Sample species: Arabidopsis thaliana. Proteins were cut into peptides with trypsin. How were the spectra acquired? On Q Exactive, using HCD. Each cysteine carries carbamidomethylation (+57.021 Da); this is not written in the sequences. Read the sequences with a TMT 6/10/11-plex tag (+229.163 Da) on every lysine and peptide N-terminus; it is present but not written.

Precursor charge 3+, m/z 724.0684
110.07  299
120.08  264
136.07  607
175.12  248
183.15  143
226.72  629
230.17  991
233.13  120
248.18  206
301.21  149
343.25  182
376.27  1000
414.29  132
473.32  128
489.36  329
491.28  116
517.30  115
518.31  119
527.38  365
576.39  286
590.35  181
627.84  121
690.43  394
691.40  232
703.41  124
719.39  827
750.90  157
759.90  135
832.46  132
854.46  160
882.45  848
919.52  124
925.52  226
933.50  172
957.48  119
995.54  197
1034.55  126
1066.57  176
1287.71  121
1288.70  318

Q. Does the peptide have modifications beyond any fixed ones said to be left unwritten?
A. No, none.

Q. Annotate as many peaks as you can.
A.
376.27 → y1
230.17 → cleaved tag
882.45 → b5
719.39 → b4
136.07 → immonium Y
690.43 → y4
489.36 → y2
576.39 → y3
120.08 → immonium F
691.40 → a4
995.54 → b6
590.35 → b3
1066.57 → b7
854.46 → a5
491.28 → b2

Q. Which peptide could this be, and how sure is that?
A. FNVEYIAGGATQNSIK - confident